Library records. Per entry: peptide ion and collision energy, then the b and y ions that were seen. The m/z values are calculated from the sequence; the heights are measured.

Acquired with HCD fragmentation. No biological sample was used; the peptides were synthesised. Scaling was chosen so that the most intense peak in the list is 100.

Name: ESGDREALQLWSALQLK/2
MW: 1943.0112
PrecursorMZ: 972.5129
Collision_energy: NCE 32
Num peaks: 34
147.113 53 y1
260.197 98 y2
388.255 53 y3
493.731 27 b9^2+
501.340 44 y4
545.231 14 b5
550.273 37 b10^2+
572.377 28 y5
643.312 45 b11^2+
659.409 61 y6
674.274 6 b6
686.828 35 b12^2+
722.347 22 b13^2+
745.311 15 b7
778.451 41 y13^2+
835.965 4 y14^2+
842.918 9 b15^2+
845.488 35 y7
858.395 38 b8
899.460 11 b16^2+
907.992 35 y16^2+
958.572 24 y8
986.454 70 b9
1086.631 12 y9
1099.538 100 b10
1199.715 8 y10
1270.752 6 y11
1285.617 57 b11
1372.649 32 b12
1443.686 75 b13
1556.770 69 b14
1684.829 42 b15
1797.913 12 b16
1814.976 4 y16

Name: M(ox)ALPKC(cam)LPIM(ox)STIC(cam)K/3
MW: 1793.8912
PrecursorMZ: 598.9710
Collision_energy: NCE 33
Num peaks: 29
147.113 28 y1
219.080 88 b2
307.143 84 y2
332.164 100 b3
359.175 13 b6^2+
378.175 6 y6^2+
415.717 8 b7^2+
420.228 23 y3
429.217 3 b4
434.717 3 y7^2+
464.243 17 b8^2+
483.243 55 y8^2+
521.275 20 y4
557.312 4 b5
608.307 58 y5
619.801 3 y10^2+
683.848 10 y11^2+
688.343 3 b12^2+
717.342 29 b6
732.375 65 y12^2+
755.343 83 y6
788.917 12 y13^2+
824.435 3 y14^2+
830.426 46 b7
868.427 24 y7
965.479 72 y8
1040.563 5 b9
1078.563 10 y9
1238.594 20 y10

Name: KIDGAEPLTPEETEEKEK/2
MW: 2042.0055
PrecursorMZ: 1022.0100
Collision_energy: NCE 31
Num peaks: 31
147.113 3 y1
242.186 7 b2
276.155 12 y2
357.213 35 b3
404.250 19 y3
485.272 20 b5
533.293 15 y4
614.314 83 b6
662.336 6 y5
711.367 3 b7
715.357 7 y12^2+
763.383 16 y6
824.451 16 b8
843.907 3 y15^2+
892.426 11 y7
901.421 7 y16^2+
925.499 42 b9
948.957 18 b17^2+
957.963 6 y17^2+
1021.468 5 y8
1118.521 90 y9
1151.594 3 b11
1219.569 24 y10
1280.637 4 b12
1332.653 6 y11
1429.706 100 y12
1510.727 5 b14
1558.748 15 y13
1639.770 9 b15
1686.807 12 y15
1801.834 7 y16

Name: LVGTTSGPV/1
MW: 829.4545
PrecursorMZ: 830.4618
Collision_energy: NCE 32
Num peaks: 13
213.160 18 b2
215.139 100 y2
270.181 9 b3
272.160 45 y3
359.193 19 y4
371.229 9 b4
460.240 22 y5
472.277 3 b5
559.309 3 b6
561.288 4 y6
616.330 7 b7
618.309 10 y7
717.378 3 y8

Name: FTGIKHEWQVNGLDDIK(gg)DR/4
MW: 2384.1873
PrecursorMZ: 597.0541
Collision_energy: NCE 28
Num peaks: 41
175.119 12 y1
249.123 14 b2
266.646 6 y3^2+
290.146 27 y2
306.145 2 b3
323.188 15 y4^2+
380.701 8 y5^2+
407.216 2 b7^2+
419.229 2 b4
438.215 8 y6^2+
447.563 3 b11^3+
466.570 5 b12^3+
494.757 3 y7^2+
500.256 6 b8^2+
523.267 4 y8^2+
532.284 100 y3
564.285 22 b9^2+
580.289 5 y9^2+
613.819 16 b10^2+
629.823 3 y10^2+
645.368 25 y4
656.329 2 y15^3+
670.841 13 b11^2+
684.383 1 b6
693.852 2 y11^2+
694.024 3 y16^3+
699.352 59 b12^2+
713.031 13 y17^3+
746.714 5 y18^3+
755.894 10 b13^2+
760.395 33 y5
813.407 21 b14^2+
870.921 41 b15^2+
875.422 58 y6
927.463 3 b16^2+
988.506 3 y7
999.505 3 b8
1045.527 5 y8
1127.563 4 b9
1159.570 5 y9
1226.632 5 b10

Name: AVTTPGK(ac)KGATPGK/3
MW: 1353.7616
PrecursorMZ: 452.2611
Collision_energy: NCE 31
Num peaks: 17
147.113 5 y1
171.113 20 b2
204.134 4 y2
272.160 2 b3
301.187 25 y3
402.235 3 y4
414.751 2 y8^2+
443.261 4 y9^2+
491.788 100 y10^2+
530.293 8 y6
542.311 12 y11^2+
592.835 16 y12^2+
642.370 1 y13^2+
658.388 6 y7
828.494 2 y8
885.515 6 y9
982.568 18 y10

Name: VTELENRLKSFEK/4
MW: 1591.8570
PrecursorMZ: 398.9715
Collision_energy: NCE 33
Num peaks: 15
147.113 43 y1
201.123 11 b2
276.155 18 y2
421.907 6 y10^3+
423.224 12 y3
454.272 2 y7^2+
510.256 31 y4
511.293 31 y8^2+
575.814 46 y9^2+
632.356 100 y10^2+
638.351 7 y5
696.878 27 y11^2+
751.435 3 y6
1021.579 4 y8
1150.621 2 y9

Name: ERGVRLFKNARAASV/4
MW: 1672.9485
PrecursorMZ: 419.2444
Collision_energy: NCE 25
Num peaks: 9
118.086 9 y1
205.118 4 y2
429.751 2 b7^2+
443.262 2 b11^3+
466.941 2 b12^3+
490.620 22 b13^3+
493.798 5 b8^2+
519.630 100 b14^3+
574.331 1 y6

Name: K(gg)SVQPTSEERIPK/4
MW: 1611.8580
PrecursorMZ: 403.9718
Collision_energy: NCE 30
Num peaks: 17
147.113 13 y1
244.166 43 y2
321.700 5 y5^2+
330.177 29 b2
352.861 8 y9^3+
357.250 2 y3
386.222 6 y6^2+
429.246 69 b3
429.738 19 y7^2+
480.261 26 y8^2+
513.351 9 y4
528.788 100 y9^2+
557.304 7 b4
642.393 21 y5
771.436 13 y6
858.468 57 y7
959.516 46 y8

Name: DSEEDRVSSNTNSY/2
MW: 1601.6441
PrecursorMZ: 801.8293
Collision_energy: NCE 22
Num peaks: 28
182.081 9 y1
203.066 3 b2
269.113 43 y2
332.109 4 b3
383.156 16 y3
461.151 5 b4
484.204 12 y4
560.231 2 b10^2+
576.178 2 b5
598.247 7 y5
610.755 14 b11^2+
667.776 15 b12^2+
685.279 13 y6
700.800 4 y12^2+
711.292 100 b13^2+
732.279 11 b6
772.311 13 y7
831.348 41 b7
871.379 4 y8
918.380 31 b8
1005.412 15 b9
1027.480 2 y9
1119.455 21 b10
1142.507 3 y10
1220.503 20 b11
1271.550 2 y11
1334.546 14 b12
1421.578 1 b13

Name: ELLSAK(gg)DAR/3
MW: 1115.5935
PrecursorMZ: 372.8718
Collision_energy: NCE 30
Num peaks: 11
175.119 16 y1
243.134 10 b2
246.156 100 y2
302.164 15 y4^2+
337.683 21 y5^2+
361.183 77 y3
381.199 20 y6^2+
437.741 3 y7^2+
603.321 37 y4
674.358 23 y5
761.390 34 y6

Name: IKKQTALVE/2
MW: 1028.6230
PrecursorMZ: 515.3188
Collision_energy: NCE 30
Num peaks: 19
148.060 76 y1
242.186 20 b2
247.129 100 y2
335.716 8 b6^2+
360.213 5 y3
370.281 2 b3
392.258 54 b7^2+
431.250 3 y4
441.792 93 b8^2+
458.777 26 y8^2+
498.340 9 b4
532.298 3 y5
599.388 8 b5
660.356 3 y6
670.425 40 b6
783.509 79 b7
788.451 39 y7
882.577 27 b8
916.546 9 y8

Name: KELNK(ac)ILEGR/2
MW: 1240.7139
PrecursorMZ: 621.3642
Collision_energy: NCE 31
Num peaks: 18
175.119 9 y1
232.140 37 y2
258.145 11 b2
361.183 18 y3
371.229 12 b3
436.253 1 y7^2+
474.267 35 y4
485.272 5 b4
492.795 1 y8^2+
587.351 42 y5
655.377 8 b5
757.457 31 y6
768.461 9 b6
871.500 55 y7
881.545 6 b7
984.584 100 y8
1010.588 9 b8
1113.626 75 y9

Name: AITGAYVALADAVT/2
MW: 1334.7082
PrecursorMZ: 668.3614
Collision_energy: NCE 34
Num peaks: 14
120.066 49 y1
185.128 88 b2
219.134 41 y2
286.176 15 b3
343.198 11 b4
414.235 33 b5
577.298 39 b6
589.319 4 y6
676.366 76 b7
747.404 100 b8
860.488 29 b9
931.525 14 b10
1046.552 21 b11
1117.589 5 b12